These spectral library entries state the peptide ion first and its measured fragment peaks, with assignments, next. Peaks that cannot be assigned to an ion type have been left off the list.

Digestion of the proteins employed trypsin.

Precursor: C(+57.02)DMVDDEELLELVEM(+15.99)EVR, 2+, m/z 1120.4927
```text
175.119(181) (y1)
201.124(100) (int(VE-CO))
215.139(194) (int(EL-CO))
229.118(47) (int(VE))
243.135(89) (int(EL))
245.077(42) (int(DE))
248.070(27) (a2)
274.188(193) (y2)
276.065(999) (b2)
346.141(48) (int(DMV))
379.110(33) (a3)
403.233(47) (y3)
407.106(959) (b3)
486.270(146) (y4-CH4SO)
489.145(36) (int(DDEE))
506.178(68) (b4)
550.264(42) (y4)
615.308(180) (y5-CH4SO)
679.305(160) (y5)
714.380(316) (y6-CH4SO)
778.380(88) (y6)
827.465(442) (y7-CH4SO)
891.456(231) (y7)
956.505(489) (y8-CH4SO)
1020.506(236) (y8)
1133.599(214) (y9)
1182.677(245) (y10-CH4SO)
1246.666(105) (y10)
1311.713(234) (y11-CH4SO)
1440.763(69) (y12-CH4SO)
1670.814(284) (y14-CH4SO)
1769.881(45) (y15-CH4SO)
```
Probability: 0.99

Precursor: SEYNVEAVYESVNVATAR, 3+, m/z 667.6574
```text
175.119(999) (y1)
189.088(161) (a2)
217.082(123) (b2)
418.241(641) (y4)
631.350(903) (y6)
730.431(167) (y7)
793.330(225) (b7)
817.456(551) (y8)
946.496(380) (y9)
1109.564(317) (y10)
```
Probability: 0.99